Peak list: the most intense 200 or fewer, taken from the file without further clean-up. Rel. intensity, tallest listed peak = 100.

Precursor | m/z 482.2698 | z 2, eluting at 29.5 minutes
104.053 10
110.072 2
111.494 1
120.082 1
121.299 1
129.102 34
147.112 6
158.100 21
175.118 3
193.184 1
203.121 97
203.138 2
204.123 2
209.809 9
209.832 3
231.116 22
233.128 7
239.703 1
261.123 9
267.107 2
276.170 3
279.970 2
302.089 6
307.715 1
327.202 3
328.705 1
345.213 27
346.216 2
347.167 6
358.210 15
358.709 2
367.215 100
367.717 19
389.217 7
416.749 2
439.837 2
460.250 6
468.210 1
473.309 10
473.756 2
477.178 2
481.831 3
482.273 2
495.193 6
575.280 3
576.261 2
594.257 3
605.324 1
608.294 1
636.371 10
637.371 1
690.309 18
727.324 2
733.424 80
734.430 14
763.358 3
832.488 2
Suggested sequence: MVPYKPTK 99%
Modified residues: none
Formula: C45H74N10O11S
Calculated monoisotopic mass: 962.5259 Da
Error: -0.9 ppm
Share of listed intensity explained: 80%
Backbone bonds with an ion: 6 of 7
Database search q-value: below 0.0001
From protein: S9 family serine peptidase (BSQ49_04755, A0A3Q8CLR4)
Position in protein: 200-207
Protein's organism: Liquorilactobacillus hordei
Residues the ladder does not order: P6-T7
Assigned peaks: 367.215 = y6(2+), 203.121 = a2, 733.424 = y6, 129.102 = y1-H2O, 345.213 = y3, 231.116 = b2, 367.717 = y6(2+)+i, 358.210 = y6-H2O(2+), 734.430 = y6+i, 473.309 = y4, 104.053 = immonium M, 636.371 = y5, 261.123 = int PY, 233.128 = int PY-CO, 389.217 = int PYK, 147.112 = y1, 327.202 = y3-H2O, 204.123 = a2+i, 358.709 = y6-H2O(2+)+i, 832.488 = y7, 346.216 = y3+i, 482.273 = prec(2+), 416.749 = y7(2+), 473.756 = prec-NH3(2+), 637.371 = y5+i
Apparently also in the isolation window: EHGGNVSSTDLGDR, charge 3, m/z 481.89; its peaks: 175.118 = y1, 267.107 = b2, 347.167 = y3, 460.250 = y4, 495.193 = b5, 575.280 = y5, 763.358 = y7

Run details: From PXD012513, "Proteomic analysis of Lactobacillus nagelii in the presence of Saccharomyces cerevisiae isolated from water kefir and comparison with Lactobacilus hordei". Digest: trypsin. Fragmentation by HCD; spectra measured on Q Exactive HF.